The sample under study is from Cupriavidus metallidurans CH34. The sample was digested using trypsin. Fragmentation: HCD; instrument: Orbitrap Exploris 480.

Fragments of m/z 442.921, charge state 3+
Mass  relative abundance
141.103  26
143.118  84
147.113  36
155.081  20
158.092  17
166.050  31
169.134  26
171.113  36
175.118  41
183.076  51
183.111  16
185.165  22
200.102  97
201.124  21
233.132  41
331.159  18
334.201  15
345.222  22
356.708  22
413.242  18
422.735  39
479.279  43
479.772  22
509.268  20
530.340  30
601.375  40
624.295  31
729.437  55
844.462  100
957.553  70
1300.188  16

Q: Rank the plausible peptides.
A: AQAVLDQAK(+57.02)AVR
Confidence: very likely
Not ruled out: none in contention

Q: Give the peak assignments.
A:
175.118,y1 +R
345.222,y3 +AV
530.340,y4 +K(+57.02)
601.375,y5 +A
729.437,y6 +Q
844.462,y7 +D
422.735,y7^2+
957.553,y8 +L
479.279,y8^2+
200.102,b2 +AQ
158.092,y1-NH3
356.708,y6-NH3^2+
183.076,b2-NH3
143.118,int AV-CO
171.113,int AV

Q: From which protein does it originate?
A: Ribosome-binding ATPase YchF (ychF, Q1LIG1), residues 168 to 179.

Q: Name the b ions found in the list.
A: b2.